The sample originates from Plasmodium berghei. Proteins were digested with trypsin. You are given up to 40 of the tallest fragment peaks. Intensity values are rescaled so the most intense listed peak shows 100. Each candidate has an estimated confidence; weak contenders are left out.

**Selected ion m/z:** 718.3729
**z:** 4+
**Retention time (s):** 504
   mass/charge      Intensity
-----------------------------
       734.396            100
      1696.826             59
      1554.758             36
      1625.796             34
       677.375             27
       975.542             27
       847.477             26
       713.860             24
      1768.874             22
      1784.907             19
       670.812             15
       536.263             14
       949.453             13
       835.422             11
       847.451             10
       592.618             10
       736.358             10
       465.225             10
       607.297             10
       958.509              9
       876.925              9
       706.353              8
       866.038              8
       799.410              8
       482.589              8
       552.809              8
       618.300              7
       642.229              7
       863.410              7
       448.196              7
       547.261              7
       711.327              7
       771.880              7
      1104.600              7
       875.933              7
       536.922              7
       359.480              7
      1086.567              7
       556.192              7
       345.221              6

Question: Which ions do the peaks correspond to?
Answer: 345.221: y3; 448.196: b4-NH3; 465.225: b4; 536.263: b5; 607.297: b6; 677.375: y6; 713.860: b13 2+; 734.396: y7; 835.422: a8; 847.477: y8; 863.410: b8; 875.933: b17-NH3 2+; 958.509: y9-NH3; 975.542: y9; 1086.567: y10-NH3; 1554.758: b14; 1625.796: b15; 1696.826: b16

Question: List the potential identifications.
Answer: HQQAAAQQQAVHQQAAAQQLGFNAGLR (confidence 99%)

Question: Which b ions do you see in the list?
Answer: b4, b5, b6, b8, b13, b14, b15 and b16.

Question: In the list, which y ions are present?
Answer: y3, y6, y7, y8 and y9.

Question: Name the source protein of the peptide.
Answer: Polyadenylate-binding protein (PABP, A0A0Z0AZG6), residues 550 to 576.

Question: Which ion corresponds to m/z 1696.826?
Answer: Ion b16 is the peak at m/z 1696.826: the first 16 residues (HQQAAAQQQAVHQQAA), charge 1+.